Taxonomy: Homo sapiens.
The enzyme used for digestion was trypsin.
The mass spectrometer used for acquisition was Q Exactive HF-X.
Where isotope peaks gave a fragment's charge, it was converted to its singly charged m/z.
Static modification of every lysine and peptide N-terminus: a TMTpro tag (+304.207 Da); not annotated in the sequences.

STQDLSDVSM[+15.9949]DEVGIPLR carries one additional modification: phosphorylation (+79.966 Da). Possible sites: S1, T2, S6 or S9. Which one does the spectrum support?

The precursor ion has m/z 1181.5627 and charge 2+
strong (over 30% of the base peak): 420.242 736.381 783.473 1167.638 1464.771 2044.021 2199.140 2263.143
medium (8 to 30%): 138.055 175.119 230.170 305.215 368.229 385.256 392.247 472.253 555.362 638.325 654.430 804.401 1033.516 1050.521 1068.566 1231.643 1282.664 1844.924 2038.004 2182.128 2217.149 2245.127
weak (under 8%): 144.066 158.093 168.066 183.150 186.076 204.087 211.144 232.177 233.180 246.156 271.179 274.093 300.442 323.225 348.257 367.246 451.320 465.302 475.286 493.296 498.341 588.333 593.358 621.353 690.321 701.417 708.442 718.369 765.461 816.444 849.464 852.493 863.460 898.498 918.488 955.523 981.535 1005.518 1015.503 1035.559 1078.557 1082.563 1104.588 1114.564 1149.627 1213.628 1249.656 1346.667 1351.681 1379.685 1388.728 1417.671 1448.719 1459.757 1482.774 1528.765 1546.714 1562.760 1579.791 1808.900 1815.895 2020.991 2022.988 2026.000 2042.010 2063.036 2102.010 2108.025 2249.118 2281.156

S6 carries the modification: STQDLS[+79.9663]DVSM[+15.9949]DEVGIPLR. With the modification on S6 there is a fit to y11 at 1231.643 and y12 at 1346.667; with it on S9 there is not. The signal assigned to b3 at 621.353, b4 at 736.381 and b5 at 849.464 is compatible with S6 and not with T2. ion(s): b1 at 392.247, b3 at 621.353 and b4 at 736.381 | fits: S6 | does not fit: S1.

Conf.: 99%
Labelled peaks: [(175.119, "y1"), (385.256, "y3"), (498.341, "y4"), (555.362, "y5"), (654.430, "y6"), (783.473, "y7"), (898.498, "y8"), (1231.643, "y11"), (1346.667, "y12"), (392.247, "b1"), (493.296, "b2"), (621.353, "b3"), (736.381, "b4"), (849.464, "b5"), (158.093, "y1-NH3"), (271.179, "y2-NH3"), (367.246, "y3-H2O"), (368.229, "y3-NH3"), (765.461, "y7-H2O"), (981.535, "y9-CH4SO"), (1068.566, "y10-CH4SO"), (1114.564, "y10-H2O"), (1167.638, "y11-CH4SO"), (1213.628, "y11-H2O"), (1282.664, "y12-CH4SO"), (1528.765, "y14-H3PO4"), (475.286, "b2-H2O"), (718.369, "b4-H2O"), (918.488, "b6-H3PO4"), (1033.516, "b7-H3PO4"), (465.302, "a2"), (593.358, "a3"), (305.215, "tag ion")]